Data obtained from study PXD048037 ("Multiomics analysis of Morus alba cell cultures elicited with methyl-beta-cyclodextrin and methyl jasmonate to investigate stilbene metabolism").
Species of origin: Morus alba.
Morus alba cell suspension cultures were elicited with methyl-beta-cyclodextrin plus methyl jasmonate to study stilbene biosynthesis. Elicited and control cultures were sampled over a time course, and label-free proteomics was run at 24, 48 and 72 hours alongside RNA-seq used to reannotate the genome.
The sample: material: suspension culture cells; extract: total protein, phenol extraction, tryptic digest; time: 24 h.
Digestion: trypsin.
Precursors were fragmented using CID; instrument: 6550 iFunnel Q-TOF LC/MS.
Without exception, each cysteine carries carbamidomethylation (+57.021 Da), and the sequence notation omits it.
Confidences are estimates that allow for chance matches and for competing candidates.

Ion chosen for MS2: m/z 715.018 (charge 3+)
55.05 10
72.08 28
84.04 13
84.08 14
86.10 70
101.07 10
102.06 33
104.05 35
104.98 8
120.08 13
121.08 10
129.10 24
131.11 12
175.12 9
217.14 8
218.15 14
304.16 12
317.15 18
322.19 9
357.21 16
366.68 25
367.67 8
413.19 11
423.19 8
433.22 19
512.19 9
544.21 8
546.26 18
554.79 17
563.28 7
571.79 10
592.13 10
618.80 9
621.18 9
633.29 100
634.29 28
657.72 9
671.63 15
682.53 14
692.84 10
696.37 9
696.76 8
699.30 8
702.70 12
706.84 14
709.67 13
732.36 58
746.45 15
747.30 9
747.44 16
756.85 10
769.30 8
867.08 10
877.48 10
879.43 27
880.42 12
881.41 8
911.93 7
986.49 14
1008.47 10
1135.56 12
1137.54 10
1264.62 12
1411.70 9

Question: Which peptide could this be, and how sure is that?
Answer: IKDYLLMEEEFVSNQER (confidence 0.99)

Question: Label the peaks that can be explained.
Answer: y1+ (175.12), y2+ (304.16), y4+ (546.26), y5+ (633.29), y5++ (317.15), y6+ (732.36), y6++ (366.68), y7+ (879.43), y8+ (1008.47), y11++ (699.30), b3+ (357.21), b6+ (746.45), b7+ (877.48), b9+ (1135.56), b10+ (1264.62), b11+ (1411.70), b15-NH3++ (911.93), immonium V (72.08), immonium E-H2O (84.04), immonium K-NH3 (84.08), immonium L/I (86.10), immonium Q (101.07), immonium E (102.06), immonium M (104.05), immonium F (120.08)